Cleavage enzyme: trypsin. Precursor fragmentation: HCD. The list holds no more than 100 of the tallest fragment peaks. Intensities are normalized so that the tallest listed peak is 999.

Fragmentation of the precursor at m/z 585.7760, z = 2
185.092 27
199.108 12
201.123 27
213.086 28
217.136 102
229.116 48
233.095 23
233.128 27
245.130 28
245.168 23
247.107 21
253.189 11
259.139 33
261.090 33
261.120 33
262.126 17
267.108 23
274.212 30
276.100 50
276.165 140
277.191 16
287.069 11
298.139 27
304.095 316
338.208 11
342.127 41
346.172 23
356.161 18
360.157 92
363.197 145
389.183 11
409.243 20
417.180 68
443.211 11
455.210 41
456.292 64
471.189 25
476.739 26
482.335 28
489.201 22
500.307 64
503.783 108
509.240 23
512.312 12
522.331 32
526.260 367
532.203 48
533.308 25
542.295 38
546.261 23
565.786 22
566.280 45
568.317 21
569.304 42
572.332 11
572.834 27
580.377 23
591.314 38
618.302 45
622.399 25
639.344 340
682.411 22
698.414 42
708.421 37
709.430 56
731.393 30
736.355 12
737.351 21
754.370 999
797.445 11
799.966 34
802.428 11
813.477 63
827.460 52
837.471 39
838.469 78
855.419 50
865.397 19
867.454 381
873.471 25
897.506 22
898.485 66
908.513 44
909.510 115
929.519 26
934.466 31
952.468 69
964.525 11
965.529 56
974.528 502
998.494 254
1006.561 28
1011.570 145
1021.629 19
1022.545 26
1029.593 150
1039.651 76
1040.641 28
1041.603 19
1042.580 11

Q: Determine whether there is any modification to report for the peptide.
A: Yes, report carbamylation on the N-terminus.

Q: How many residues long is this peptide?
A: It contains 9 residues.

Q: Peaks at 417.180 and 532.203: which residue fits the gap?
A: Peak-to-peak difference 115.023; matches aspartate (D), residue mass 115.027.

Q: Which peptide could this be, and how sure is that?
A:
  [+43.0058]-EMIDIYSTR (99%)

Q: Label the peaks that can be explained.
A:
  276.17 y2
  363.20 y3
  526.26 y4
  639.34 y5
  754.37 y6
  867.45 y7
  998.49 y8
  304.10 b2
  417.18 b3
  532.20 b4
  259.14 y2-NH3
  346.17 y3-NH3
  736.36 y6-H2O
  737.35 y6-NH3
  276.10 a2
  389.18 a3
  201.12 ID-CO internal
  217.14 MI-CO internal
  229.12 ID internal
  245.13 MI internal
  360.16 MID internal

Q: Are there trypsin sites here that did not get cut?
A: Count: 0.

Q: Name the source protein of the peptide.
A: 26S proteasome non-ATPase regulatory subunit 3 (PSMD3, O43242), residues 462 to 470.

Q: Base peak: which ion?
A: The peak at m/z 754.370 belongs to y6, i.e. the last 6 residues (DIYSTR), charge 1+.